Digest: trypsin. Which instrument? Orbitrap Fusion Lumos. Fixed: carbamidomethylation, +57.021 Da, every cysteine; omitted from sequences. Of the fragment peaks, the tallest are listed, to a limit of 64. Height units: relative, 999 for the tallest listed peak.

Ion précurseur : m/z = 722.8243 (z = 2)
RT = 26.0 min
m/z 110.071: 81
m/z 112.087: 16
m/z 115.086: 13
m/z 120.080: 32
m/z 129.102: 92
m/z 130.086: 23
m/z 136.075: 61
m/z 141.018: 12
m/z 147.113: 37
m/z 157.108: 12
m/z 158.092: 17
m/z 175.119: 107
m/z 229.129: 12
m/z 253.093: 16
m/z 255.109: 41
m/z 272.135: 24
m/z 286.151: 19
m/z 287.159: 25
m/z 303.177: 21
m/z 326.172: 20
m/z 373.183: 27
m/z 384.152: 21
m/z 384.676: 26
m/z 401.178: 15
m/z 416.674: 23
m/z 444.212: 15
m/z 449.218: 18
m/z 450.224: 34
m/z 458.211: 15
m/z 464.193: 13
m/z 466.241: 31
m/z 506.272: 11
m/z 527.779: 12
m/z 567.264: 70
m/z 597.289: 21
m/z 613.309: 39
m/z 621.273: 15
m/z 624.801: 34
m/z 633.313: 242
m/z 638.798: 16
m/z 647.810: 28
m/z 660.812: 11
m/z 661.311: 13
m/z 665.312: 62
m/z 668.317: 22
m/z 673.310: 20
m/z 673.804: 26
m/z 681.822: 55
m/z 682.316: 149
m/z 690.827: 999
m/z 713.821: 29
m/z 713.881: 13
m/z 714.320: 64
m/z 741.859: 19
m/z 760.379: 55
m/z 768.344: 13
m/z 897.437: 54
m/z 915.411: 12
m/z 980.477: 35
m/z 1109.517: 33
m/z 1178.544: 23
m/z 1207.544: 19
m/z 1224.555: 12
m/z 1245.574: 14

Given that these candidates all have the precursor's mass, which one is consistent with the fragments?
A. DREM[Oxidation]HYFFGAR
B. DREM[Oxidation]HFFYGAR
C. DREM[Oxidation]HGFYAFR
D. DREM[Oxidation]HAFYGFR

Choice B, DREM[Oxidation]HFFYGAR.

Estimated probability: 99%
Labelled peaks: 110.071: immonium H | 112.087: immonium R-NH3 | 120.080: immonium F | 136.075: immonium Y | 157.108: y1-H2O | 158.092: y1-NH3 | 175.119: y1 | 229.129: y2-NH3 | 255.109: b2-NH3 | 272.135: b2 | 286.151: y3-NH3 | 303.177: y3 | 373.183: a3 | 384.152: b3-NH3 | 401.178: b3 | 416.674: b6++ | 449.218: y7++ | 458.211: internal-FFY | 466.241: y4 | 613.309: y5 | 621.273: b5-CH4SO | 633.313: y10-CH4SO++ | 665.312: y10++ | 690.827: precursor-CH4SO++ | 713.821: precursor-H2O++ | 760.379: y6 | 768.344: b6-CH4SO | 897.437: y7 | 915.411: b7-CH4SO | 980.477: y8-CH4SO | 1109.517: y9-CH4SO